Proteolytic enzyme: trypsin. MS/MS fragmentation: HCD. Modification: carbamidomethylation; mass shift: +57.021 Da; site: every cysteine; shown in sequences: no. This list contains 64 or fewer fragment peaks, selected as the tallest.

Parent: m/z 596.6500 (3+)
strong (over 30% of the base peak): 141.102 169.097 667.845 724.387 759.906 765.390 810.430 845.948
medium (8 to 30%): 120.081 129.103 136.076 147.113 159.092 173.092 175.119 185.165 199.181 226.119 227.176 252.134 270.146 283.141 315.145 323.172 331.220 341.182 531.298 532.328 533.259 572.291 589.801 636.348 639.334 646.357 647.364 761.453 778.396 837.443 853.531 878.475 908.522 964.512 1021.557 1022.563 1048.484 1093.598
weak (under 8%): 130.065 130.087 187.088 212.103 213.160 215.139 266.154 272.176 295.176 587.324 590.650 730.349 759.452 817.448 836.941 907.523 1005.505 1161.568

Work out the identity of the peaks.
120.081 → F immonium
141.102 → a2
169.097 → b2
173.092 → int(AT)
175.119 → y1
185.165 → int(VI-CO)
213.160 → int(VI)
252.134 → b3-H2O
266.154 → y4++
270.146 → b3
323.172 → b4-H2O
331.220 → y2
341.182 → b4
531.298 → y4
533.259 → y9++
589.801 → y10++
590.650 → prec-H2O+++
639.334 → y11++
667.845 → y12++
724.387 → y13++
730.349 → y6-NH3
759.906 → y14++
810.430 → y15++
836.941 → y16-H2O++
837.443 → y16-H2O++ 13C
845.948 → y16++
1048.484 → y9-NH3
1161.568 → y10-NH3

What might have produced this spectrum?
PATAIGVIGNFTDAERR
Assignment confidence: 99%
Lower-ranked matches: n/a

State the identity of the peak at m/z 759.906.
That peak, m/z 759.906, is y14++: the last 14 residues (AIGVIGNFTDAERR), charge 2+.